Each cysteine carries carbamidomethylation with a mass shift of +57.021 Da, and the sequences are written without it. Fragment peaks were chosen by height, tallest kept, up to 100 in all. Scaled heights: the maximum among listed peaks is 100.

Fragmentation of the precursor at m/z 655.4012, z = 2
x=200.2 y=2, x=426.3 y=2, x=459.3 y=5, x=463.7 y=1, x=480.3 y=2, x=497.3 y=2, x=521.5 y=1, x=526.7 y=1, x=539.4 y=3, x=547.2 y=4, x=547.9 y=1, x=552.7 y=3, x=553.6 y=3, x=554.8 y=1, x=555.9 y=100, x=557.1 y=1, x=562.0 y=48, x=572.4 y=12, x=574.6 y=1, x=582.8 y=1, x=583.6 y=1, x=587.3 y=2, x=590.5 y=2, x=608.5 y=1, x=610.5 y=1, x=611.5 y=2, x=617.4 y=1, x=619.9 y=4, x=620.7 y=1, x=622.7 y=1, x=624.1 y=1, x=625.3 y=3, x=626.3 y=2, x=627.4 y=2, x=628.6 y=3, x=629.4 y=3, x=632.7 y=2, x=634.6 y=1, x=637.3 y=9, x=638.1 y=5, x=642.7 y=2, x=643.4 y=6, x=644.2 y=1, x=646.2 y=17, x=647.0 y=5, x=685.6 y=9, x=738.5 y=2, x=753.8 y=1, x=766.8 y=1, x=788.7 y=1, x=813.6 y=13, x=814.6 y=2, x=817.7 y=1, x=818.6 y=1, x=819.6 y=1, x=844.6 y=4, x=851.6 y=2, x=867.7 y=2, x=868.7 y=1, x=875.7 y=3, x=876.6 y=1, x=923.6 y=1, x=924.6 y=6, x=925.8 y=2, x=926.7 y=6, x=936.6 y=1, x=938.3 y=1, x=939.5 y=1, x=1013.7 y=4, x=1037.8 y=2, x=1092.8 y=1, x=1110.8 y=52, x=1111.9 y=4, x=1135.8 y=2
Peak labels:
- 459.3: y(4)
- 572.4: y(5) +I
- 685.6: y(6) +I
- 813.6: y(7) +Q
- 926.7: y(8) +L
- 1013.7: y(9) +S
- 1110.8: y(10) +P
- 555.9: y(10)(2+)
- 619.9: y(11)(2+) +K
- 738.5: b(7)
- 851.6: b(8) +I
- 646.2: parent-18(2+)
- 814.6: y(7) isotope
- 1111.9: y(10) isotope
Interpretation: AKPSLQIINVAR
Posterior probability: 99%
Could also be: none
Mods: none; Chemical formula: C58H104N18O16; Calculated monoisotopic mass: 1308.7878 Da; Bond coverage: 8 of 11; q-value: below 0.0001; Protein: D-3-phosphoglycerate dehydrogenase (serA, A0A0H3KDB7); Location: 223-234; Precursor neutral mass: 1308.788 Da; Order not fixed by the main ion series: N9-R12

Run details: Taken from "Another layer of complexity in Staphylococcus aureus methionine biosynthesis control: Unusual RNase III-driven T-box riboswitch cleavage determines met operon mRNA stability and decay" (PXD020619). Derived from Staphylococcus aureus subsp. aureus str. Newman. Cleavage enzyme: trypsin. Fragmentation | CID. Fragment masses are of low resolution, good to about 0.5 m/z.